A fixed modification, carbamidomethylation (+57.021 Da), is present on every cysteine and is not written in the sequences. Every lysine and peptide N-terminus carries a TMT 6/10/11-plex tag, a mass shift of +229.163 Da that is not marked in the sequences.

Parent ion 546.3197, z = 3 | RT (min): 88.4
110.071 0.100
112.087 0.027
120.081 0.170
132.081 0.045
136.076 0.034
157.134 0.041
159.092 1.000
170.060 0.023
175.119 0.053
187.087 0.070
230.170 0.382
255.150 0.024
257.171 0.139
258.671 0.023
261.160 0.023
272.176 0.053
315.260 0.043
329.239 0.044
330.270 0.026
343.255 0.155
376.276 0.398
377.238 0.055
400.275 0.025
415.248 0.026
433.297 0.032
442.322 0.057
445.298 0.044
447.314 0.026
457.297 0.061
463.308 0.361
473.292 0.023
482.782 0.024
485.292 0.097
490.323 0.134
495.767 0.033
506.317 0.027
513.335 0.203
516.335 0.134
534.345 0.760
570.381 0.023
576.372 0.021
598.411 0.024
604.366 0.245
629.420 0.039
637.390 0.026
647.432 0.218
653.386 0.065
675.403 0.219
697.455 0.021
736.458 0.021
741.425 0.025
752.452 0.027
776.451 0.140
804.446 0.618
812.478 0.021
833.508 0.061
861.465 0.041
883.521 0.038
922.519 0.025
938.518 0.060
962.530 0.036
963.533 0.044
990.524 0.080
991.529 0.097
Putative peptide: LFNAEWLASK, probability 0.99
Mods: only the fixed ones
Molecular formula: C72[13C]8H123N15[15N]2O19
Monoisotopic mass: 1635.9390 Da
Precursor error: -1.1 ppm
Share of listed intensity explained: 75%
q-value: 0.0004
Protein match: cysteine synthase (Synpcc7942_0171, Q31RW6)
Organism: Synechococcus elongatus
Peaks accounted for: [(376.276, "y(1)"), (463.308, "y(2)"), (534.345, "y(3)"), (647.432, "y(4)"), (833.508, "y(5)"), (343.255, "b(1)"), (490.323, "b(2)"), (604.366, "b(3)"), (675.403, "b(4)"), (804.446, "b(5)"), (990.524, "b(6)"), (445.298, "y(2)-H2O"), (516.335, "y(3)-H2O"), (258.671, "y(3)-H2O++"), (629.420, "y(4)-H2O"), (315.260, "a(1)"), (576.372, "a(3)"), (776.451, "a(5)"), (962.530, "a(6)"), (120.081, "immonium F"), (159.092, "immonium W"), (230.170, "tag ion"), (963.533, "a(6) isotope"), (991.529, "b(6) isotope")]

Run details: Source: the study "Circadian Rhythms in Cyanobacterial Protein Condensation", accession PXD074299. Taxonomy: Synechococcus elongatus PCC 7942 = FACHB-805. The peptides result from digestion with trypsin. Instrument: Orbitrap Fusion Lumos (fragmentation by HCD).